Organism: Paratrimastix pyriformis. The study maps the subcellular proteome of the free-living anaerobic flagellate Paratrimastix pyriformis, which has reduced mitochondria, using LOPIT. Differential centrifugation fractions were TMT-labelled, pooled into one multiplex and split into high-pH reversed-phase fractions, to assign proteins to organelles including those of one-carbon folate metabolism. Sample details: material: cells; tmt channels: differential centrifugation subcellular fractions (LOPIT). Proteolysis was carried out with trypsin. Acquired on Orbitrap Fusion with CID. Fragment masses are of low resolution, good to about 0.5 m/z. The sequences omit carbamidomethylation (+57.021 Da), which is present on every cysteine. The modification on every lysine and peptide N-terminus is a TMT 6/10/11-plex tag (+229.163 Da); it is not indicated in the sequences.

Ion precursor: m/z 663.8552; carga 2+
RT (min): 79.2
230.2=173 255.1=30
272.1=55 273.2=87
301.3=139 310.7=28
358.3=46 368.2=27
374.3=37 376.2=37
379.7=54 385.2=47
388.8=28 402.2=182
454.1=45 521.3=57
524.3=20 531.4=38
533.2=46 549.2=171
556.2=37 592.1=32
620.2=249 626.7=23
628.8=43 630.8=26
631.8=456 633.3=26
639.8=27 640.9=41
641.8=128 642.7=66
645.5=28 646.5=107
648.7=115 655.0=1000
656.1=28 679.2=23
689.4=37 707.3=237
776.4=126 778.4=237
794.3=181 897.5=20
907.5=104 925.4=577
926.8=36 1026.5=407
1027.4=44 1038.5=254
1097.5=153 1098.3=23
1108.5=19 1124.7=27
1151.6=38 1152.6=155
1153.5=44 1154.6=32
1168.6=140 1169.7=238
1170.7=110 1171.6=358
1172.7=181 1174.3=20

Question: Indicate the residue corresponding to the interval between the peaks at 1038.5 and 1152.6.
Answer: The step is 114.1; asparagine (N) has residue mass 114.0 and matches it.

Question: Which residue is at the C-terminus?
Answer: R, arginine.

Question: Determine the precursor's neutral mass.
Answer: Neutral mass: 1325.696 Da; formula: (m/z − 1.00728) × 2.

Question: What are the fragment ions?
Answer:
272.1,y2-17
273.2,a1
310.7,y5^2+
374.3,a2
402.2,y3 or b2
521.3,a3
531.4,b3-18
533.2,y4
549.2,b3
620.2,y5 or b4
655.0,parent-18^2+
707.3,y6 or b5
776.4,b6-18
778.4,y7
794.3,b6
907.5,b7-18 or y8-18
925.4,y8
1026.5,y9
1027.4,y9 M+1
1038.5,b8
1152.6,b9
1153.5,b9 M+1

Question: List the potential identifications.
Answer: ATFASSMINR (prob. 99%)

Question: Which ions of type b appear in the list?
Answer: b3, b6, b8 and b9.

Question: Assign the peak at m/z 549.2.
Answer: m/z 549.2 is due to b3, that is, the first 3 residues (ATF), charge 1+.